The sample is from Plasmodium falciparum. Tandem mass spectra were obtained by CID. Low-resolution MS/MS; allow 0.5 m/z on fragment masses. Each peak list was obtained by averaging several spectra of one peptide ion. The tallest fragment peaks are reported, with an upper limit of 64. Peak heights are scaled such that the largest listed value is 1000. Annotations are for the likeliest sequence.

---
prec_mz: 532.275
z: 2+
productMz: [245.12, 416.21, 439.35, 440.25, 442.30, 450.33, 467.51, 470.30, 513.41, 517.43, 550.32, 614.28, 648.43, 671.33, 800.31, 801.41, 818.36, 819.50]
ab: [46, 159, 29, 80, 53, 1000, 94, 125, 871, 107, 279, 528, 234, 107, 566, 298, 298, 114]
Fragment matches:
y4	450.33
y6	648.43
b4	416.21
b6	614.28
b7	671.33
b8	818.36
b8-H2O	800.31
b8 isotope	819.50
Top hit: DGQDVVGFVK (90%)
Chemical formula: C47H74N12O16
Explained intensity: 60%
Backbone bonds with an ion: 4 of 9